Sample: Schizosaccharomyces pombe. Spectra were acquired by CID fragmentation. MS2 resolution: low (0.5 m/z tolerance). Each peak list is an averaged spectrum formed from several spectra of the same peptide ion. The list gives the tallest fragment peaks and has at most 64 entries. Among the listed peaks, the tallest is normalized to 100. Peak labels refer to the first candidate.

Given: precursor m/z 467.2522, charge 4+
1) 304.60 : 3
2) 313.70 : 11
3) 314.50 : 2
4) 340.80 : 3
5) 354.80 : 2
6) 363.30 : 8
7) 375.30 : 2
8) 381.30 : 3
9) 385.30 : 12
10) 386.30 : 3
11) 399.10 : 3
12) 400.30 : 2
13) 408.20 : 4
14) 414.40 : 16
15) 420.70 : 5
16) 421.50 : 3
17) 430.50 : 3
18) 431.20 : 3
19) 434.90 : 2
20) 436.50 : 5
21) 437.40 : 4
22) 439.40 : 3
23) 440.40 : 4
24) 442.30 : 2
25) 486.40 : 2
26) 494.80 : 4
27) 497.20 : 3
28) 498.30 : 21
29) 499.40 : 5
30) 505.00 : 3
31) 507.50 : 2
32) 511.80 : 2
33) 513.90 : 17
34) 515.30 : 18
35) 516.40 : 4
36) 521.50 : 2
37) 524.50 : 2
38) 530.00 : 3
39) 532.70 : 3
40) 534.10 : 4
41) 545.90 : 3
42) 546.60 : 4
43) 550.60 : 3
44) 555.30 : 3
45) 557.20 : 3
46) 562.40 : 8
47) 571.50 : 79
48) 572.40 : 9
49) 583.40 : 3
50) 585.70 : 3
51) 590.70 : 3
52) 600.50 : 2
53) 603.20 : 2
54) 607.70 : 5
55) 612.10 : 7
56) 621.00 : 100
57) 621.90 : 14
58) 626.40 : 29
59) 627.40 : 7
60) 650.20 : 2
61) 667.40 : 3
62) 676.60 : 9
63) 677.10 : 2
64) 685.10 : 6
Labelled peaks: 513.90 = y8++, 571.50 = y9++, 621.00 = y10++, 414.40 = y10+++, 385.30 = b3, 498.30 = b4, 626.40 = b5, 313.70 = b5++, 386.30 = b3 isotope, 499.40 = b4 isotope, 627.40 = b5 isotope
Possible peptides:
- RLDLQVDLVETYHHK	98%
Taxon: Schizosaccharomyces pombe